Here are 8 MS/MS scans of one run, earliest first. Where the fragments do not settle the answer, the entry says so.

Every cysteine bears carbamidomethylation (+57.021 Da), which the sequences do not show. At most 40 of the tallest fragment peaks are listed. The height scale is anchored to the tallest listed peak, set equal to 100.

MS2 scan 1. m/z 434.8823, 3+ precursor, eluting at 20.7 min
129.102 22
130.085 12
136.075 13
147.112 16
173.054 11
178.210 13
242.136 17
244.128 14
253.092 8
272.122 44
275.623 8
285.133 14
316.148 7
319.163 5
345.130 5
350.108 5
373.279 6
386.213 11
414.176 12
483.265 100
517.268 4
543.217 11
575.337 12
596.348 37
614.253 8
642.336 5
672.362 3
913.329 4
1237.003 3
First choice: FHEEANSDLIK
Reliability: 0.99
Modifications: none
Protein's organism: Mycolicibacterium smegmatis
Precursor neutral mass: 1301.625 Da
Stretches of unproven order: F1-H2, S7-D8
Peaks accounted for:
- 129.10: y1-H2O
- 147.11: y1
- 285.13: b2
- 414.18: b3
- 575.34: y5
- 130.09: y1-NH3
- 543.22: b4
- 614.25: b5
- 316.15: internal SDL
- 373.28: y3
- 913.33: b8-NH3

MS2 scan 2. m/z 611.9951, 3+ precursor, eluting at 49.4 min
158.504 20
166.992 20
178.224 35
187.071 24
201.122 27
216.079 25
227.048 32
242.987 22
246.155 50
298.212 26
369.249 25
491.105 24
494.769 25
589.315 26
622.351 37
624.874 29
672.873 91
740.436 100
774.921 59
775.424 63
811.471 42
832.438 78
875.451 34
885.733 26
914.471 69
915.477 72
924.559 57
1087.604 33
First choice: EGVGFTGVVLTKLDGDAR
Reliability: 0.90
Modifications: none
Protein's organism: Mycolicibacterium smegmatis
Precursor neutral mass: 1832.963 Da
Stretches of unproven order: E1-G2, G4-F5, G7-V8, T11-D16, A17-R18
Peaks accounted for:
- 672.87: y13(2+)
- 775.42: y15(2+)+i
- 774.92: y15(2+)
- 246.16: y2
- 622.35: y12(2+)
- 875.45: y8
- 1087.60: y10
- 494.77: y9(2+)
- 369.25: internal GVVL
- 187.07: b2

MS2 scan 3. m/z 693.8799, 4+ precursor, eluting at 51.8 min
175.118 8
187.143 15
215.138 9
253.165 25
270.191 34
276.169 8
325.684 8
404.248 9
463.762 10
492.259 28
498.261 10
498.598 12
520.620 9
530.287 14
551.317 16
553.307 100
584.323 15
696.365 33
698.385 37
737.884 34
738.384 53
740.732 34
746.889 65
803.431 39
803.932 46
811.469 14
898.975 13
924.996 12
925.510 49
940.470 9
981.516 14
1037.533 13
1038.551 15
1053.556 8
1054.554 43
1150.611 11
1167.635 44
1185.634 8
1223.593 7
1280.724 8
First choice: LRPGEPPTKESAQTLLENLFFKEK
Reliability: 0.99
Modifications: none
Protein's organism: Mycolicibacterium smegmatis
Precursor neutral mass: 2771.490 Da
Stretches of unproven order: L1-R2, P3-E5, P7-K9, E10-Q13, K22-K24
Peaks accounted for:
- 553.31: b5
- 746.89: b14(2+)
- 738.38: b14-H2O(2+)+i
- 925.51: y7
- 803.93: b15(2+)+i
- 1167.64: y9
- 1054.55: y8
- 803.43: b15(2+)
- 698.39: y5
- 737.88: b14-H2O(2+)
- 270.19: b2
- 740.73: y19(3+)
- 696.37: b13(2+)
- 253.17: b2-NH3
- 551.32: y4
- 584.32: y9(2+)
- 187.14: internal TL-CO
- 981.52: b18(2+)
- 811.47: y6
- 1037.53: y8-NH3
- 898.98: y15(2+)
- 498.60: b14(3+)+i
- 1150.61: y9-NH3
- 498.26: b14(3+)
- 215.14: internal TL
- 404.25: y3
- 325.68: b6(2+)
- 1280.72: y10
- 1053.56: y18-NH3(2+)
- 276.17: internal FK
- 175.12: b3-H2O(2+)

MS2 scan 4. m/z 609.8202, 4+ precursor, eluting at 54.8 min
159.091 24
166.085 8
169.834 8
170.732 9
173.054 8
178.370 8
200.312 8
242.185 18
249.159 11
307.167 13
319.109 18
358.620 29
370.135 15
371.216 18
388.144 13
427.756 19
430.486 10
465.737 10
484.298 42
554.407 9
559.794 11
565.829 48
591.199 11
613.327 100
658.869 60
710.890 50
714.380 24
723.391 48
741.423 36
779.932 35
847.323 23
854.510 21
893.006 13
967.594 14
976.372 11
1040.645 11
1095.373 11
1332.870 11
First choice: HIVTAPAAEFTEDSLIKHMIGR
Reliability: 0.60
Runners-up: something unlisted 0.40
Precursor neutral mass: 2435.252 Da
Peaks accounted for:
- 613.33: y5
- 484.30: y8(2+)
- 741.42: y6
- 854.51: y7
- 427.76: y7(2+)
- 371.22: y6(2+)
- 967.59: y8
- 307.17: y5(2+)

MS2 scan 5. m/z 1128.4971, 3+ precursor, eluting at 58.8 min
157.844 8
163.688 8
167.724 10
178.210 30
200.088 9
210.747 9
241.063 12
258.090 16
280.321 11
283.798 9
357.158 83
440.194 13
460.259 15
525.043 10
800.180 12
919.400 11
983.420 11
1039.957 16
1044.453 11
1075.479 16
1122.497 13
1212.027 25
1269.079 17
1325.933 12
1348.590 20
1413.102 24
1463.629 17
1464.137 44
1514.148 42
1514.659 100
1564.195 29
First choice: CPVTTECLSWALESGQDAGVWGGMSEDERR
Reliability: 0.90
Modifications: only the fixed ones
Protein's organism: Mycolicibacterium smegmatis
Precursor neutral mass: 3382.469 Da
Stretches of unproven order: C1-P2, C7-L8, S9-W10, E13-D27, E28-R30
Peaks accounted for:
- 1514.66: y27(2+)+i
- 357.16: b3
- 1464.14: y26(2+)+i
- 1514.15: y27(2+)
- 1212.03: y22(2+)
- 1413.10: y25(2+)
- 1348.59: y24(2+)
- 1463.63: y26(2+)
- 1039.96: y19(2+)
- 1075.48: y20(2+)
- 258.09: b2
- 460.26: y3
- 440.19: b4-H2O
- 1122.50: prec-H2O(3+)
- 983.42: y18(2+)

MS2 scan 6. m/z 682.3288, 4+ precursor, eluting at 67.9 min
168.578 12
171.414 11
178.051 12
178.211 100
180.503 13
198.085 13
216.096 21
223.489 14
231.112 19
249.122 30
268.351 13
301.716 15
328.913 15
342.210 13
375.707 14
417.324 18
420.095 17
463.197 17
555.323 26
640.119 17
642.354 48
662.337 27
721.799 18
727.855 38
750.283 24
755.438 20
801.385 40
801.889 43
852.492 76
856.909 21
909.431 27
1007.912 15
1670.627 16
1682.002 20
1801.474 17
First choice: EFFGTSQLSQFMDQNNPLSGLTHK
Reliability: 0.90
Modifications: none
Protein's organism: Mycolicibacterium smegmatis
Precursor neutral mass: 2725.286 Da
Stretches of unproven order: E1-Q10, D13-N16, G20-K24
Peaks accounted for:
- 852.49: y8
- 642.35: y6
- 801.89: y14(2+)+i
- 801.39: y14(2+)
- 727.86: y13(2+)
- 249.12: a2
- 909.43: prec(3+)
- 662.34: y12(2+)
- 555.32: y5
- 856.91: y15-NH3(2+)
- 755.44: y7
- 463.20: b4-H2O

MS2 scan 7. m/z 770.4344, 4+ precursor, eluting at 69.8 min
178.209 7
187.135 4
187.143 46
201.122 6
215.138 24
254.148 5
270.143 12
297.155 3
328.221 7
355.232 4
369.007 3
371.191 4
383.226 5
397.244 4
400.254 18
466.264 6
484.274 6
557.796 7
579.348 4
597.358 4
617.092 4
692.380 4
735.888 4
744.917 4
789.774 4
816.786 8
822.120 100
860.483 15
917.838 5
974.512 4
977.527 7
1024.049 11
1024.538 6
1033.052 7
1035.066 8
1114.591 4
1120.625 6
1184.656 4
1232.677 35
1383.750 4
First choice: TLLSSIPGAAVTSIRIDGVLHEFTTVPGVK
Reliability: 0.90
Modifications: none
Protein's organism: Mycolicibacterium smegmatis
Precursor neutral mass: 3077.708 Da
Stretches of unproven order: T1-L2, S4-I6, G8-V11, T12-D17, G18-L20, E22-V26, P27-K30
Peaks accounted for:
- 822.12: y24(3+)
- 187.14: a2
- 1232.68: y24(2+)
- 215.14: b2
- 400.25: y4
- 1035.07: y19(2+)
- 557.80: y10(2+)
- 977.53: y9
- 328.22: b3
- 484.27: b5-H2O
- 201.12: internal LS
- 383.23: y4-NH3
- 917.84: y27(3+)
- 254.15: internal VPG
- 692.38: y13(2+)
- 397.24: b4-H2O
- 597.36: b6-H2O
- 789.77: y23(3+)
- 1114.59: y10
- 1383.75: y13
- 297.16: internal PGAA

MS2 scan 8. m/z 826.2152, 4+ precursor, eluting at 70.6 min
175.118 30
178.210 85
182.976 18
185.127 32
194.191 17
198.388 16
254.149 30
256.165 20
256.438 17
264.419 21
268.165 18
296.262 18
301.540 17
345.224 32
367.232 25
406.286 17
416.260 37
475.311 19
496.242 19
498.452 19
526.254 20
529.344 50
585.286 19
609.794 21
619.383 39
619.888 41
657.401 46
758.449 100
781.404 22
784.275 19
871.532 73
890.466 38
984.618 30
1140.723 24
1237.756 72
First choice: ALAAEEPVPSDKQLTSAAVSVPGVLLTQIAAVR
Reliability: 0.90
Modifications: none
Protein's organism: Mycolicibacterium smegmatis
Precursor neutral mass: 3300.832 Da
Stretches of unproven order: A1-L2, A4-E6, P7-V8, P9-V21, P22-V24, A31-V32
Peaks accounted for:
- 758.45: y7
- 871.53: y8
- 1237.76: y12
- 529.34: y5
- 657.40: y6
- 619.89: y12(2+)+i
- 619.38: y12(2+)
- 416.26: y4
- 345.22: y3
- 185.13: b2
- 254.15: internal VPG
- 984.62: y9
- 175.12: y1
- 367.23: internal PGVL
- 781.40: b8
- 256.17: b3
- 585.29: b6
- 496.24: internal PVPSD

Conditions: The sample was taken from Mycolicibacterium smegmatis. Digestion: trypsin. The measurements used Orbitrap Fusion Lumos as the mass spectrometer and HCD for fragmentation.